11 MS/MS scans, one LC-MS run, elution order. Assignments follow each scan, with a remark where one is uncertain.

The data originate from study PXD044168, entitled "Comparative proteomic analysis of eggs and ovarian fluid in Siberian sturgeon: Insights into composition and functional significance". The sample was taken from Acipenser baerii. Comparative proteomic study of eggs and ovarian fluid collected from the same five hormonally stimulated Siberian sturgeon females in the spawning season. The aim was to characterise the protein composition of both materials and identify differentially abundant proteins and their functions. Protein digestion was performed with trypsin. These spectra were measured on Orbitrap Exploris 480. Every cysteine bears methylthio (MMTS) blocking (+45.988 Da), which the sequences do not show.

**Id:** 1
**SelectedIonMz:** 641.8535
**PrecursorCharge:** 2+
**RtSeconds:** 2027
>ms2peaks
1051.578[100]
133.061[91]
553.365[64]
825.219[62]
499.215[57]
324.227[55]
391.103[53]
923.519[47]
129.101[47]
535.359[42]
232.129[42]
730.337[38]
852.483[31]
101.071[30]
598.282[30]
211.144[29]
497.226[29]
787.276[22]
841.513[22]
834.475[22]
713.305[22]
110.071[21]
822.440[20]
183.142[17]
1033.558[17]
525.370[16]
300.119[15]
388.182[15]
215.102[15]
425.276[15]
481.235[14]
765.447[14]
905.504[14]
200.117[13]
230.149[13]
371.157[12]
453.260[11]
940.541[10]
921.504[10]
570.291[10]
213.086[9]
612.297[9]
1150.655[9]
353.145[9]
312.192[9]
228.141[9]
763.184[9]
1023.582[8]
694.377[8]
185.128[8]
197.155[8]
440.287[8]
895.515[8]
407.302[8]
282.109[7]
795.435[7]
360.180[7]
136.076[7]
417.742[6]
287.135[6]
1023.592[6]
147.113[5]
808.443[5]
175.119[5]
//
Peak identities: [(133.06, "y1"), (232.13, "y2"), (730.34, "y7"), (230.15, "b2"), (440.29, "b4"), (553.37, "b5"), (765.45, "b7"), (852.48, "b8"), (923.52, "b9"), (1051.58, "b10"), (1150.66, "b11"), (215.10, "y2-NH3"), (713.31, "y7-NH3"), (535.36, "b5-H2O"), (834.48, "b8-H2O"), (417.74, "b8-H2O 2+"), (905.50, "b9-H2O"), (453.26, "b9-H2O 2+"), (1033.56, "b10-H2O"), (1023.58, "a10"), (211.14, "internal-PL"), (213.09, "internal-PD"), (282.11, "internal-PDS-H2O"), (287.14, "internal-SAQ"), (300.12, "internal-PDS"), (312.19, "internal-TPL"), (324.23, "internal-PLL"), (371.16, "internal-PDSA"), (425.28, "internal-TPLL"), (499.22, "internal-PDSAQ"), (598.28, "internal-PDSAQV"), (101.07, "Imm-Q")]
ID: KTPLLPDSAQVN, 50%; or KTPILPDSAQVN, 50%

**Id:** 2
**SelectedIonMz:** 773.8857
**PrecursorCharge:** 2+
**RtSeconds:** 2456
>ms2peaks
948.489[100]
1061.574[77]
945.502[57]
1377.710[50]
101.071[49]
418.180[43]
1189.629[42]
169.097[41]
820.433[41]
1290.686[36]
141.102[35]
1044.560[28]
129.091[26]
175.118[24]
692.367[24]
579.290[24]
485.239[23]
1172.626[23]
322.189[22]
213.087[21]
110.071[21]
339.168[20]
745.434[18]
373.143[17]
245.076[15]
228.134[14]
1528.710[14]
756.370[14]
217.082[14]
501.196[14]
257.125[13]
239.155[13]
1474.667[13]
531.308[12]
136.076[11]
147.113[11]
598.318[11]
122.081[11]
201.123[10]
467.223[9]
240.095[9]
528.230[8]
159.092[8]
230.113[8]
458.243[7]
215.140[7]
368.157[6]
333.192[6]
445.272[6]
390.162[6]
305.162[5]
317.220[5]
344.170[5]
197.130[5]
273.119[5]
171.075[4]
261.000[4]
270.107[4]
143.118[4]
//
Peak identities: [(147.11, "y1"), (317.22, "y3"), (445.27, "y4"), (945.50, "y9"), (1044.56, "y10"), (1172.63, "y11"), (245.08, "b2"), (501.20, "b4"), (217.08, "a2"), (101.07, "Imm-Q")]
ID: DEQQVSNAVEQAVK at M+2, 90%

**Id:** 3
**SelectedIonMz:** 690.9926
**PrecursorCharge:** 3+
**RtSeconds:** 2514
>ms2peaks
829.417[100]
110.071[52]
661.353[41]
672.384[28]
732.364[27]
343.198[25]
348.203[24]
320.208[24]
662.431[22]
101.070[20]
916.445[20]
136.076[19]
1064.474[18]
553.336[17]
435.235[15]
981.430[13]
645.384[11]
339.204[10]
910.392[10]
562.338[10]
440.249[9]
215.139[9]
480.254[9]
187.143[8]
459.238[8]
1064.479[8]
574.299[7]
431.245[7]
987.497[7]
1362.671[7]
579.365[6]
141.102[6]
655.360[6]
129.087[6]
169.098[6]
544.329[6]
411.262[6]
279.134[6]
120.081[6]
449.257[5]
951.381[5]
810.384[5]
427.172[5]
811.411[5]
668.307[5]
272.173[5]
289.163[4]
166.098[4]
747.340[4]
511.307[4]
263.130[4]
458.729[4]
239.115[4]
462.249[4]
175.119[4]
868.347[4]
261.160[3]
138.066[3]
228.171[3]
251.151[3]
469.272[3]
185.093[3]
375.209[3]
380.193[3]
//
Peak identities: [(175.12, "y1"), (272.17, "y2"), (574.30, "y5"), (732.36, "y7"), (829.42, "y8"), (916.45, "y9"), (458.73, "y9 2+"), (987.50, "y10"), (261.16, "b2"), (511.31, "b4"), (747.34, "b6"), (910.39, "b7"), (981.43, "b8"), (279.13, "y5-NH3 2+"), (811.41, "y8-H2O"), (1064.47, "b9-H2O"), (141.10, "internal-PA-CO"), (169.10, "internal-PA"), (185.09, "internal-SP"), (251.15, "internal-IH"), (110.07, "Imm-H"), (120.08, "Imm-F"), (136.08, "Imm-Y")]
ID: LFIHSCYATASPASNSTPR at M+2, 99%

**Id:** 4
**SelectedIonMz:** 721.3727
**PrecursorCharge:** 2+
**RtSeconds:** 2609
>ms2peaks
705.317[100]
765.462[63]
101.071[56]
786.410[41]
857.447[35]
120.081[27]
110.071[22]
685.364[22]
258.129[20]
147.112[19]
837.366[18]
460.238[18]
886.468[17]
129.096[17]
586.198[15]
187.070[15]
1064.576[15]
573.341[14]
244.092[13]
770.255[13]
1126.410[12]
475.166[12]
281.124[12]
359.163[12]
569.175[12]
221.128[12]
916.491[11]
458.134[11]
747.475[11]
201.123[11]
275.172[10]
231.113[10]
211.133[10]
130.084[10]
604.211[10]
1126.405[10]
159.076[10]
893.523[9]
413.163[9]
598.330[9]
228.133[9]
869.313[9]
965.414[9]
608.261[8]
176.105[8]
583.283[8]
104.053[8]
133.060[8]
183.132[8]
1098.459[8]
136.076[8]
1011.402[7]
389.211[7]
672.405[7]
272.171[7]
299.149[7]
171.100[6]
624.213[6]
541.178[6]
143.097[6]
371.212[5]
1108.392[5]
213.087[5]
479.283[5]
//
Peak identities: [(147.11, "y1"), (275.17, "y2"), (389.21, "y3"), (573.34, "y5"), (672.41, "y6"), (130.08, "y1-NH3"), (231.11, "b2-H2O"), (221.13, "a2"), (101.07, "Imm-Q"), (120.08, "Imm-F")]
ID: FTQFNEVLANQK at M+3, 60%

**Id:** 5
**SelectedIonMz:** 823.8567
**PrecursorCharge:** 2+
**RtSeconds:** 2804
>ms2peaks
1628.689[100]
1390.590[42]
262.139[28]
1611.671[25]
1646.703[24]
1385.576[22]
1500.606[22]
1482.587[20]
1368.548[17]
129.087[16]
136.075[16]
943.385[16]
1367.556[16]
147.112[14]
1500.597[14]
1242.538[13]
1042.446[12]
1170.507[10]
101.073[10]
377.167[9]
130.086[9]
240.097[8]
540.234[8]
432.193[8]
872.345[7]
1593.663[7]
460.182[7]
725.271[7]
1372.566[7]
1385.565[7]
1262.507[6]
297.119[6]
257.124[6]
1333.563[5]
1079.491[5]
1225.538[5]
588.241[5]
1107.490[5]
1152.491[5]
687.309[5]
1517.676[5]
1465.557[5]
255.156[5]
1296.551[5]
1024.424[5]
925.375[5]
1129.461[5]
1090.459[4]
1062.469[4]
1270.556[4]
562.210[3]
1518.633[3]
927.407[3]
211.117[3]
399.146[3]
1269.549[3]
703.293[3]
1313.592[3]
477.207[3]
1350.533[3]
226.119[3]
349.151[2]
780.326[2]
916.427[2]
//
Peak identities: nothing assigned
ID: unidentified

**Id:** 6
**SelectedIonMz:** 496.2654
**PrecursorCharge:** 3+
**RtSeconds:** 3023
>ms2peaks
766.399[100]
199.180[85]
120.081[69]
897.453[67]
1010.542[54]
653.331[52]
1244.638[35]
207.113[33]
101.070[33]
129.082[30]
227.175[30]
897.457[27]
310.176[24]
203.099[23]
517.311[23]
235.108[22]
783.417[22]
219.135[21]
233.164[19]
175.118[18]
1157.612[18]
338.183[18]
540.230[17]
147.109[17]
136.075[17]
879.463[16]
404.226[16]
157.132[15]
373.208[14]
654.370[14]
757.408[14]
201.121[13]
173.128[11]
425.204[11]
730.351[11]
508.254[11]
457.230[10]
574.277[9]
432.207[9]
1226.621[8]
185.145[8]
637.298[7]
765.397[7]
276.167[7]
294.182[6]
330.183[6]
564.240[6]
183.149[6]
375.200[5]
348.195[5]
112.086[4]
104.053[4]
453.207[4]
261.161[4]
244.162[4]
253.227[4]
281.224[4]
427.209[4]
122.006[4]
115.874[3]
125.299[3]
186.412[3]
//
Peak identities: [(175.12, "y1"), (276.17, "y2"), (404.23, "y3"), (517.31, "y4"), (654.37, "y5"), (783.42, "y6"), (897.45, "y7"), (1010.54, "y8"), (1157.61, "y9"), (1244.64, "y10"), (765.40, "y6-H2O"), (1226.62, "y10-H2O"), (101.07, "a2"), (207.11, "internal-SF-CO"), (233.16, "internal-FL-CO"), (235.11, "internal-SF"), (261.16, "internal-FL"), (330.18, "internal-LSF-H2O"), (348.20, "internal-LSF"), (375.20, "internal-FLN"), (508.25, "internal-EHLQ"), (112.09, "Imm-R-NH3"), (120.08, "Imm-F"), (766.40, "y6-H2O isotope")]
ID: GALSFLNEHLQTR at M+1, 99%

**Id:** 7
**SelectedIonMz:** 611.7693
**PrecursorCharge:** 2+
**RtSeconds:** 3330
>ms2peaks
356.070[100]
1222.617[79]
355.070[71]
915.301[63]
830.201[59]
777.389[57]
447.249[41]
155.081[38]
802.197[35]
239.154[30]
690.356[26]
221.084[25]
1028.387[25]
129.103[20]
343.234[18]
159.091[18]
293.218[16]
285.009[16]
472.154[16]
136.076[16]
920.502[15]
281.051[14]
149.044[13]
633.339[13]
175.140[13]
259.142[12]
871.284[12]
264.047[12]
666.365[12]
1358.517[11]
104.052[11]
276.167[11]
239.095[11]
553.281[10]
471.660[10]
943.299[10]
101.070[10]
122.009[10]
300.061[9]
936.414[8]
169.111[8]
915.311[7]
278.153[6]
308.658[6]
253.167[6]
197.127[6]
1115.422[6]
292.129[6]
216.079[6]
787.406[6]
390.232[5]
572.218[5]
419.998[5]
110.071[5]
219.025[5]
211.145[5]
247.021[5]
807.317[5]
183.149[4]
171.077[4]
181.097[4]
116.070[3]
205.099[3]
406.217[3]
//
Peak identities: [(278.15, "y2"), (553.28, "y4"), (666.37, "y5"), (264.05, "b2"), (129.10, "y1-H2O"), (247.02, "b2-NH3"), (122.01, "a1"), (101.07, "Imm-Q"), (104.05, "Imm-M"), (136.08, "Imm-Y")]
ID: CNYQLFQMK at M+2, 85%

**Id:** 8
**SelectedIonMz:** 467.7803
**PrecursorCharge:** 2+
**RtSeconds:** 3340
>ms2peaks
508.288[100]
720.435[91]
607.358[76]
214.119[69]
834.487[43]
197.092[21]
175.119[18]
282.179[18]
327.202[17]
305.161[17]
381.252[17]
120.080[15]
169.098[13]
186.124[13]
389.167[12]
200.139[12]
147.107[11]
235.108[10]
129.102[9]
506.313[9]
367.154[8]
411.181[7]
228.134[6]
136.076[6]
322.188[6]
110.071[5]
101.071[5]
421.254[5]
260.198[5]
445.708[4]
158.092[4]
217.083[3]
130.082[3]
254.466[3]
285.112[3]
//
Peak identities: [(175.12, "y1"), (322.19, "y2"), (421.25, "y3"), (508.29, "y4"), (607.36, "y5"), (720.44, "y6"), (834.49, "y7"), (214.12, "b2"), (327.20, "b3"), (158.09, "y1-NH3"), (305.16, "y2-NH3"), (197.09, "b2-NH3"), (186.12, "a2"), (200.14, "internal-NL-CO"), (228.13, "internal-NL"), (120.08, "Imm-F")]
ID: VNLVSVFR at M+1, 99%

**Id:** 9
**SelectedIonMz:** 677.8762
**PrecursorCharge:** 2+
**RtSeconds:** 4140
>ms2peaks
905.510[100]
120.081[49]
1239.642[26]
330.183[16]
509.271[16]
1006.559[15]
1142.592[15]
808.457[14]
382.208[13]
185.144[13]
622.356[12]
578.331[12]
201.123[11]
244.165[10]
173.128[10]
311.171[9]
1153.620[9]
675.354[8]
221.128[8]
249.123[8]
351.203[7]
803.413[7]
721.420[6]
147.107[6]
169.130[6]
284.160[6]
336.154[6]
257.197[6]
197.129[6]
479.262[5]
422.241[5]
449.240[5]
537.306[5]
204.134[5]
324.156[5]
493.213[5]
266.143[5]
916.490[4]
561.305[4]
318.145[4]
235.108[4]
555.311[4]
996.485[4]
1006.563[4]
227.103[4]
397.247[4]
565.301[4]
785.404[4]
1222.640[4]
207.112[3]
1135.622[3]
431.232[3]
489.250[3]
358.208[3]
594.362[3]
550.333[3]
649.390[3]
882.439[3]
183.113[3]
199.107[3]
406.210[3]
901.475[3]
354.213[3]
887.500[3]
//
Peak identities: [(204.13, "y2"), (351.20, "y3"), (422.24, "y4"), (509.27, "y5"), (622.36, "y6"), (721.42, "y7"), (808.46, "y8"), (905.51, "y9"), (1006.56, "y10"), (1153.62, "y11"), (201.12, "b2"), (449.24, "b4"), (887.50, "y9-H2O"), (1135.62, "y11-H2O"), (1222.64, "y12-H2O"), (183.11, "b2-H2O"), (330.18, "b3-H2O"), (431.23, "b4-H2O"), (173.13, "a2"), (199.11, "internal-TP"), (207.11, "internal-SF-CO"), (221.13, "internal-FT-CO"), (235.11, "internal-SF"), (249.12, "internal-FT"), (284.16, "internal-PSV"), (318.15, "internal-SFT-H2O"), (336.15, "internal-SFT"), (397.25, "internal-PSVI"), (555.31, "internal-PSVISA"), (120.08, "Imm-F")]
ID: LSFTPSVISAFGK at M+1, 99%

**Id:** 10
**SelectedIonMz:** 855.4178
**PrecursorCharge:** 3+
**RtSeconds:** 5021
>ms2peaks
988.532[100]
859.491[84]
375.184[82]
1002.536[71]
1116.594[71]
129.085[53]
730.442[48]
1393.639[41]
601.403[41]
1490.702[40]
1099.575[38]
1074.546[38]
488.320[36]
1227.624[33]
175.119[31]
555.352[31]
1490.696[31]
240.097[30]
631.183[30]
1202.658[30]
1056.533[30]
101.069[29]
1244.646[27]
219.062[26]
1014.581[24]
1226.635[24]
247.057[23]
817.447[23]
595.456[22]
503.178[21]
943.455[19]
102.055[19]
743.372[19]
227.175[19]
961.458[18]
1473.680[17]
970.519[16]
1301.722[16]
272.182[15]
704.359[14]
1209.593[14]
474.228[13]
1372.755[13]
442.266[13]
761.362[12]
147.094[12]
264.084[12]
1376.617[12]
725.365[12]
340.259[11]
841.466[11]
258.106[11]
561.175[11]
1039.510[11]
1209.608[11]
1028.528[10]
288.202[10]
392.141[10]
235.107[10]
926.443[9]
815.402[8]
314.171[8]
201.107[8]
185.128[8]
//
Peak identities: [(175.12, "y1"), (288.20, "y2"), (488.32, "y4"), (601.40, "y5"), (730.44, "y6"), (859.49, "y7"), (988.53, "y8"), (1116.59, "y9"), (1244.65, "y10"), (1393.64, "y11"), (1490.70, "y12"), (258.11, "b2"), (961.46, "b8"), (1074.55, "b9"), (841.47, "y7-H2O"), (970.52, "y8-H2O"), (1099.58, "y9-NH3"), (1226.64, "y10-H2O"), (1227.62, "y10-NH3"), (1376.62, "y11-NH3"), (1473.68, "y12-NH3"), (1209.59, "y20-NH3 2+"), (240.10, "b2-H2O"), (503.18, "b4-NH3"), (743.37, "b6-H2O"), (943.46, "b8-H2O"), (1056.53, "b9-H2O"), (102.06, "a1"), (185.13, "internal-AL"), (219.06, "internal-PC-CO"), (227.18, "internal-LL"), (247.06, "internal-PC"), (314.17, "internal-LEA"), (442.27, "internal-KLEA"), (101.07, "Imm-Q")]
ID: EQN[+0.9840]FKLEALPCQQEEELLSLR, 90%

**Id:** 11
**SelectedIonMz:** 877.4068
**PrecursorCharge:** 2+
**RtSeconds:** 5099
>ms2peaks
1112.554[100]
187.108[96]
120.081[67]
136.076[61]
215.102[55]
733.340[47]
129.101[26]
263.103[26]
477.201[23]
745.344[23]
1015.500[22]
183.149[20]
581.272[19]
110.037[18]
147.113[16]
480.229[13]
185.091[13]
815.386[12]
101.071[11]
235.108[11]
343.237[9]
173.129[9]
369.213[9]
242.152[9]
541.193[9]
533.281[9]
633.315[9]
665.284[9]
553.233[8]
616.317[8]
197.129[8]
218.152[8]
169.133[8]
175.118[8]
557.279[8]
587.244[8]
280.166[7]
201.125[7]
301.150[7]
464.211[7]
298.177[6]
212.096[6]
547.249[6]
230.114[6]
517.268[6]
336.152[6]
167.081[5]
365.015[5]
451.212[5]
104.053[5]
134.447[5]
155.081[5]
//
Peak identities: [(147.11, "y1"), (218.15, "y2"), (480.23, "y4"), (581.27, "y5"), (815.39, "y7"), (1015.50, "y9"), (1112.55, "y10"), (215.10, "b2"), (477.20, "b4"), (129.10, "y1-H2O"), (201.13, "y2-NH3"), (187.11, "a2"), (167.08, "internal-PS-H2O"), (185.09, "internal-PS"), (235.11, "internal-AY"), (263.10, "internal-FD"), (280.17, "internal-PSL-H2O"), (298.18, "internal-PSL"), (369.21, "internal-PSLA"), (104.05, "Imm-M"), (120.08, "Imm-F"), (136.08, "Imm-Y")]
ID: DVFDYPSLAYTMMAK at M+2, 99%